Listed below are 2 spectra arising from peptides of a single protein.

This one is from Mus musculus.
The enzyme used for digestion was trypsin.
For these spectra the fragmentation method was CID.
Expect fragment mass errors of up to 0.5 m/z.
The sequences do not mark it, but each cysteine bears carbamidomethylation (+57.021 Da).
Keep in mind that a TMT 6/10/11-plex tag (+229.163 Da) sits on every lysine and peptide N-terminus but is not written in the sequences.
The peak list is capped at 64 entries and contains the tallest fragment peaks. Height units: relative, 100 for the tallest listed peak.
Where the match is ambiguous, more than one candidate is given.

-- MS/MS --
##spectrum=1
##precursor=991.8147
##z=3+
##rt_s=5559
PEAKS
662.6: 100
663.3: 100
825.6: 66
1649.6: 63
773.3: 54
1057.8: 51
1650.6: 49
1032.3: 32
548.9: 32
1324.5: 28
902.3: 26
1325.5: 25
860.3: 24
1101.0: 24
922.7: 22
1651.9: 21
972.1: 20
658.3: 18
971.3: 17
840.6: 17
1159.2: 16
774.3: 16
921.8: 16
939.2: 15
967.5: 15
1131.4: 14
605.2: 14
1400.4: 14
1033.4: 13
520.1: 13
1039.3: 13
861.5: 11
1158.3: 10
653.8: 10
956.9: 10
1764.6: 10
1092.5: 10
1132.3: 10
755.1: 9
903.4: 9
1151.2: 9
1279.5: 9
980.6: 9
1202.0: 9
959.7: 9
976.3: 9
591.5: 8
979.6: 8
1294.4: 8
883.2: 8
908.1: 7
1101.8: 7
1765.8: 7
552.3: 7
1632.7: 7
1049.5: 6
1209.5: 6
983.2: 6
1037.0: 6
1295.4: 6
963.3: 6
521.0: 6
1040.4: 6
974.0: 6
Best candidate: EVISDEHGIDPSGNYVGDSDLQLER
Estimated probability: 99%
Assignments:
520.1 → b7^2
548.9 → b8^2
605.2 → b9^2
658.3 → y5 or b4
662.6 → b10^2
773.3 → y6 or b5
825.6 → y15^2
840.6 → b14^2
860.3 → y7
861.5 → y7 iso1
883.2 → y16^2
902.3 → b6
903.4 → b6 iso1
921.8 → b15^2
939.2 → y17^2
971.3 → b16^2
1032.3 → y9
1033.4 → y9 iso1
1039.3 → b7
1040.4 → b7 iso1
1057.8 → b18^2
1101.0 → y20^2 or b19^2
1131.4 → y10
1132.3 → y10 iso1
1158.3 → y21^2 or b20^2
1202.0 → y22^2
1209.5 → b9
1279.5 → b22^2
1324.5 → b10
1325.5 → b10 iso1
1400.4 → b24^2
1632.7 → y15-NH3
1649.6 → y15
1650.6 → y15 iso1
1764.6 → y16
1765.8 → y16 iso1

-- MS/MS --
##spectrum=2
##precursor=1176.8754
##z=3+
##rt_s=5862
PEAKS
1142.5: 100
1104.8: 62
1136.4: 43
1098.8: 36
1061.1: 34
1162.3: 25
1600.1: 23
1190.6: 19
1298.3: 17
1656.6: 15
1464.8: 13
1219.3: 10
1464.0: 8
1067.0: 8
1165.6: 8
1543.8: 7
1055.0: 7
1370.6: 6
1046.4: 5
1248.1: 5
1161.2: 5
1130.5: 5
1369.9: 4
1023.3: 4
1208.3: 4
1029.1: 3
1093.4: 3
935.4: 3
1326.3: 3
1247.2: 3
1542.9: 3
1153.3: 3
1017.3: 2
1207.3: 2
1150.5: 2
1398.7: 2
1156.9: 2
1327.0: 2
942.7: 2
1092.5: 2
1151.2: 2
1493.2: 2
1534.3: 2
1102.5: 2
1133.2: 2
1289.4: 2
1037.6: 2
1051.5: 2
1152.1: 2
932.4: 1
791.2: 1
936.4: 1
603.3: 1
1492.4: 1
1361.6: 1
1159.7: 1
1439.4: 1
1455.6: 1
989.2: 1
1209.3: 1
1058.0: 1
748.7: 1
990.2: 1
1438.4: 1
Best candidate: ECENCDCLQGFQLTHSLGGGTGSGMGTLLIS
Estimated probability: 99%
Assignments:
935.4 → y10
936.4 → y10 iso1
1046.4 → y22^2
1061.1 → b15^2
1093.4 → y12
1104.8 → b16^2
1150.5 → y13
1326.3 → b22^2
1369.9 → b23^2
1464.0 → b25^2
1542.9 → b27^2

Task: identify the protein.
Tubulin beta-3 chain (Tubb3, Q9ERD7).

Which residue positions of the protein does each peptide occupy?
EVISDEHGIDPSGNYVGDSDLQLER (22-46), ECENCDCLQGFQLTHSLGGGTGSGMGTLLIS (123-153).

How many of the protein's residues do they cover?
56/450 residues (12%).